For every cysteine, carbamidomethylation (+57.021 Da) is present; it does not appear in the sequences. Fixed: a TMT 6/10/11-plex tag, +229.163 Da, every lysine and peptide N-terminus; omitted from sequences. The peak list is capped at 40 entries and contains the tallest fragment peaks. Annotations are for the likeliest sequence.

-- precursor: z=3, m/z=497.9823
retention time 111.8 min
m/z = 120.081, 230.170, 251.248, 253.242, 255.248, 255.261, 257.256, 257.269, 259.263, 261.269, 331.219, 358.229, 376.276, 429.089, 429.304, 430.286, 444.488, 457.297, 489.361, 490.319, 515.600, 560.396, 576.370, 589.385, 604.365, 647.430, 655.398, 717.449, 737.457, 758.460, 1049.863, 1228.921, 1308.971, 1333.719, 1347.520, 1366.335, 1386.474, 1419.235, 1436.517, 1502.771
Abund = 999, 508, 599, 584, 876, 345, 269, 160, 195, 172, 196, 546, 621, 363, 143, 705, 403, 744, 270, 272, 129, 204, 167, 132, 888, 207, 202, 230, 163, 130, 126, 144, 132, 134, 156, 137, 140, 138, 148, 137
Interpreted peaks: 120.081 is F immonium, 230.170 is intact tag, 358.229 is b1, 376.276 is y1, 429.304 is a2, 457.297 is b2, 489.361 is y2, 560.396 is y3, 576.370 is a3, 604.365 is b3, 647.430 is y4, 717.449 is b4, 758.460 is y5-NH3
Best match: QVFIQSAIK
ID confidence: 99%
Modifications: only the fixed ones
Precursor mass error: +1.6 ppm
Bonds covered: 8 of 8
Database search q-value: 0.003
Residues the ladder does not order: none

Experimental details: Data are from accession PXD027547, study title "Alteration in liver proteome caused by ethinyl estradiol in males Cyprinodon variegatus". The sample originates from Cyprinodon variegatus. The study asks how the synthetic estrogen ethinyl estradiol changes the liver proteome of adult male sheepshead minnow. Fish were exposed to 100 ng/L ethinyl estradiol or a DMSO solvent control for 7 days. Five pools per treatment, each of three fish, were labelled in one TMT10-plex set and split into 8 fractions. Recorded for this sample: run type: fraction series; material: liver; sex: male; TMT mix: 5 ethinyl estradiol 100 ng/L pools and 5 solvent control (DMSO) pools; time: 7 days exposure. Protease: trypsin. The measurements were made on LTQ Orbitrap Elite.